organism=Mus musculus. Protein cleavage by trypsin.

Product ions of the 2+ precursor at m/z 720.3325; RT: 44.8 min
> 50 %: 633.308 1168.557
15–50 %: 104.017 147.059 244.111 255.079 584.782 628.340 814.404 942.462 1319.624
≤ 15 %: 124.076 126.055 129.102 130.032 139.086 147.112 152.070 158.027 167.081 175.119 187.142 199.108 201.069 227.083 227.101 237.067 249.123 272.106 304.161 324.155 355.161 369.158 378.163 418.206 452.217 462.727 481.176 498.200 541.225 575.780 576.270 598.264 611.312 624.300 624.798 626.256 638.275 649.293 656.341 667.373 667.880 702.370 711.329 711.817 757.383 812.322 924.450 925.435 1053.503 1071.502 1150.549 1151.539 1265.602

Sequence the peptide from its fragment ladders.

Given a precursor m/z of 720.3325 and a charge of 2+, the neutral mass equals 1438.650 Da.

We read the y series from the C-terminus, starting from water plus a proton (19.018):
y1 175.119: +156.101 = R
y2 304.161: +129.042 = E
y3 418.206: +114.045 = N
y5 628.340: +210.134 = a gap that may be L/I + P (this step gives no order)
y6 757.383: +129.043 = E
y7 814.404: +57.021 = G
y8 942.462: +128.058 = Q
y9 1071.502: +129.040 = E
y10 1168.557: +97.055 = P
y11 1265.602: +97.045 = P
What is left from the last y ion to MH+: 174.06 = maybe S + S

b ions: N-terminus first, starting mass one proton (1.007):
b? 272.106: +271.099 = a gap that this step does not resolve
b? 369.158: +97.052 = P
b? 498.200: +129.042 = E
b? 626.256: +128.056 = Q
b? 812.322: +186.066 = a gap that may be W, or A + D, or E + G (this step gives no order)

Reading, N- to C-terminus: <174.06>PPEQGE<210.134>NER (unresolved stretches are given as masses).

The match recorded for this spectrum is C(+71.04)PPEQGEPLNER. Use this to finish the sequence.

- C(+71.04): calculated 174.046, observed 174.06
- PL: calculated 210.137, observed 210.134
Calculated mass 1438.651 Da; observed 1438.650 Da.

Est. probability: 0.90
Annotation:
  147.059 a1
  175.119 y1
  199.108 PE-CO internal
  227.101 PE internal
  244.111 a2
  272.106 b2
  304.161 y2
  324.155 PPE internal
  355.161 PEQ internal
  369.158 b3
  418.206 y3
  462.727 y8-H2O 2+
  498.200 b4
  541.225 PEQGE internal
  575.780 y10-H2O 2+
  576.270 y10-NH3 2+
  584.782 y10 2+
  598.264 a5
  611.312 y5-NH3
  624.300 y11-H2O 2+
  624.798 y11-NH3 2+
  626.256 b5
  628.340 y5
  633.308 y11 2+
  638.275 PPEQGE internal
  711.329 precursor-H2O 2+
  711.817 precursor-NH3 2+
  757.383 y6
  812.322 b7
  814.404 y7
  924.450 y8-H2O
  925.435 y8-NH3
  942.462 y8
  1053.503 y9-H2O
  1071.502 y9
  1150.549 y10-H2O
  1151.539 y10-NH3
  1168.557 y10
  1265.602 y11